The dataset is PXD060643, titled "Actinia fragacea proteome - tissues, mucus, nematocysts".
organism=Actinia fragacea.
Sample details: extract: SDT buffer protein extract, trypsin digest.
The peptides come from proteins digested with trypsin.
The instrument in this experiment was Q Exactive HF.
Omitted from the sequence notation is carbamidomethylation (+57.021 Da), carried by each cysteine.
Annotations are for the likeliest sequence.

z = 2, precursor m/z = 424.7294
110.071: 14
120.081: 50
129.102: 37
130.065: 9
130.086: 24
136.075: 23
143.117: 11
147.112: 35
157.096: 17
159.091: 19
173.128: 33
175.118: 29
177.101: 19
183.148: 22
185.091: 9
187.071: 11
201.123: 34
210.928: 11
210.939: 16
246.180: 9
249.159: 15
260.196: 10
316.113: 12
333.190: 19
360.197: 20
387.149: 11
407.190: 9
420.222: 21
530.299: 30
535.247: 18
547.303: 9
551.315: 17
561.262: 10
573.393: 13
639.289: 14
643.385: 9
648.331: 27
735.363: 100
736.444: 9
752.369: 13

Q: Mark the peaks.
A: 129.102 y1-H2O; 130.086 y1-NH3; 147.112 y1; 159.091 imm. W; 173.128 a2; 201.123 b2; 333.190 y2; 420.222 y3; 535.247 y4; 648.331 y5; 735.363 y6

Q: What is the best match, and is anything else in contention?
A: ISLDSWK (confidence 99%)